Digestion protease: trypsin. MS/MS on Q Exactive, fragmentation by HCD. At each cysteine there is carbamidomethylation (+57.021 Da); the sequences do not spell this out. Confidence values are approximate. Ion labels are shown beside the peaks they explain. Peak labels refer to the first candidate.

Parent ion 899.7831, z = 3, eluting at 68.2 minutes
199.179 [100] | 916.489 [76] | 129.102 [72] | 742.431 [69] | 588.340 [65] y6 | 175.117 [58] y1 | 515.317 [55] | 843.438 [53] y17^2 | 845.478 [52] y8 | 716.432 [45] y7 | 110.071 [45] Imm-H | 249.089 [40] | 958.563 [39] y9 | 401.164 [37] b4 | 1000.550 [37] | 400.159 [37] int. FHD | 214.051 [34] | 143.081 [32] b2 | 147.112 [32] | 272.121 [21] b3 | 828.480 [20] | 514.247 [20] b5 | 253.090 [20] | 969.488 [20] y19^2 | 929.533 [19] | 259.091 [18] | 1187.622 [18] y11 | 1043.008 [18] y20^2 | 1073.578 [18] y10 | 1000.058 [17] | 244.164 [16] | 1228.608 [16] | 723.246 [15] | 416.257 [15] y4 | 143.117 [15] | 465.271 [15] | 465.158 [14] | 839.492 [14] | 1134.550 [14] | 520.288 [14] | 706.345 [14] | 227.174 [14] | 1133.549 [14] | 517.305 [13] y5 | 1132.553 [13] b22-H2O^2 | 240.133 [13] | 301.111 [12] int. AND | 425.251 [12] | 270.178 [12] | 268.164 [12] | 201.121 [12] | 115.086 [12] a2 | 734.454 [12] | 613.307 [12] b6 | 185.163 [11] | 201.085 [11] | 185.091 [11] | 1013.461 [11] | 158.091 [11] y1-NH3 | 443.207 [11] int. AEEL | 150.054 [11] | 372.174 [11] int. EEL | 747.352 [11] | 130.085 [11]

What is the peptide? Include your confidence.
AAEELVFHDPTTGAANDIEKATGLAR, secure